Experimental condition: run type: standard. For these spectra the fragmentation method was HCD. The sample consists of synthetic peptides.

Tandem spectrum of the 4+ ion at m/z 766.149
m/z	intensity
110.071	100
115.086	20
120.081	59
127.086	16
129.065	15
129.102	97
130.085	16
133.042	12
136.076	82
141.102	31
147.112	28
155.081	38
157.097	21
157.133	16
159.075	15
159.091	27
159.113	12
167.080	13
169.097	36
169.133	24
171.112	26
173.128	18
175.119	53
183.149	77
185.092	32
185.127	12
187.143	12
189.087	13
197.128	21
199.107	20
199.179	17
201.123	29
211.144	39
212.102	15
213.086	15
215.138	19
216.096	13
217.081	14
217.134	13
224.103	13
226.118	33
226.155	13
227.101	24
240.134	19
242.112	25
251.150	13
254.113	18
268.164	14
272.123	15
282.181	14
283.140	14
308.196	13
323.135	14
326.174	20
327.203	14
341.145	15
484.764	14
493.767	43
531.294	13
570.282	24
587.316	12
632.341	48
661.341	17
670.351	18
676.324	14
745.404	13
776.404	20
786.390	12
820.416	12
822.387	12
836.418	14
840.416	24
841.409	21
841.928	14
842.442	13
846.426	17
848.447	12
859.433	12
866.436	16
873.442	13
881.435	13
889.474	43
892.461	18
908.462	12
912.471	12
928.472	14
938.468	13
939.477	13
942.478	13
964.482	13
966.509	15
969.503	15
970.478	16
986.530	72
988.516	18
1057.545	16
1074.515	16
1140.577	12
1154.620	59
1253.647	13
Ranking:
1. MKLQAHMVAEISPSSSPLPAPGSLTSTPAR, 0.90
Mods: none; Calculated mass: 3060.5736 Da; Explained intensity: 32%; Measured neutral mass: 3060.567 Da; Order not shown by the fragments: M1-Q4, A5-M7, A9-E10, I11-S12, P13-L18, G22-L24, T27-A29
Identified fragments:
imm H	110.07
y10	986.53
y12	1154.62
y1	175.12
y6	632.34
y10^2+	493.77
y9	889.47
APG internal	226.12
PGS internal	242.11
b10^2+	570.28
b7	840.42
SPS-H2O internal	254.11
b12^2+	670.35
b12-H2O^2+	661.34
y11	1057.55
y10-NH3	969.50
SPS internal	272.12
y10-H2O^2+	484.76
LPA internal	282.18
y5	531.29
b26^3+	873.44
PGS-H2O internal	224.10
b4^2+	251.15
b8	939.48
PLP internal	308.20